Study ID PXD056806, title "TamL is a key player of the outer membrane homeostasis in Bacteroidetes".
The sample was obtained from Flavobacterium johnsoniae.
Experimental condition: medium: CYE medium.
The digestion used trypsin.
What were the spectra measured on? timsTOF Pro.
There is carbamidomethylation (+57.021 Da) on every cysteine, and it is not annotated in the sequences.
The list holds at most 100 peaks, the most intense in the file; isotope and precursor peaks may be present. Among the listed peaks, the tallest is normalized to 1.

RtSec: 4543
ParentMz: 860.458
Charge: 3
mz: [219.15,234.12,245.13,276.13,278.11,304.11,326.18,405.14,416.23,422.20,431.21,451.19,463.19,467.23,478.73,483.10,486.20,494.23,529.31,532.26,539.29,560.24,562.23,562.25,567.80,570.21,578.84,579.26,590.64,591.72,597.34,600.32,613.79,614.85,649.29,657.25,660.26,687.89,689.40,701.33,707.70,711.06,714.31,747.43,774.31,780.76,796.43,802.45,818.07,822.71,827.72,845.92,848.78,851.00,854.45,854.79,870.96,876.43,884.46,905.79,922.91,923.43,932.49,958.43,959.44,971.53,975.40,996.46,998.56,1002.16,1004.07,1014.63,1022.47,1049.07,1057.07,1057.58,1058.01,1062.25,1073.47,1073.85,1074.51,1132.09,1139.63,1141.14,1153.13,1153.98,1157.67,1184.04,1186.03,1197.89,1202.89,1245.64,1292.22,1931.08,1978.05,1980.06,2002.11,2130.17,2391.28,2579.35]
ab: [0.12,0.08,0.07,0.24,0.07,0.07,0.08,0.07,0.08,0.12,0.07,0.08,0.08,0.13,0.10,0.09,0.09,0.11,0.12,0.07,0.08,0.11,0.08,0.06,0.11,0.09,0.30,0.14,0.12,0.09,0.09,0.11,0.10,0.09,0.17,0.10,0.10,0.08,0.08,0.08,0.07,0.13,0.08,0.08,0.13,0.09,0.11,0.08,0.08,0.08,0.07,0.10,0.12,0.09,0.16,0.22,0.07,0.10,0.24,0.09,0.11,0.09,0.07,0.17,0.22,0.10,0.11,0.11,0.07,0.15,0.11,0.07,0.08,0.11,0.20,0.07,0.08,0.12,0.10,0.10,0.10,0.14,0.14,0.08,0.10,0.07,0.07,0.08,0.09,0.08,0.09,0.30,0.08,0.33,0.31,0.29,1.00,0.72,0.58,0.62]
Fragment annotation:
ion	m/z
y10²⁺	578.84
y12²⁺	687.89
y15²⁺	851.00
y17	1931.08
y18	2002.11
y19	2130.17
y21	2391.28
b6	649.29
y19-NH3²⁺	1057.07
b5-H2O	560.24
precursor-H2O³⁺	854.45
precursor	2579.35
precursor-H2O³⁺+i	854.79
y19-NH3²⁺+i	1057.58
Putative peptide: TSNFQAETVQVFAPVNKDILMVK (90%)
Modifications: none
Formula: C116H187N29O35S
Explained intensity: 34%
From protein: Hypothetical lipoprotein (Fjoh_4268, A5FBZ6)
Organism: Flavobacterium johnsoniae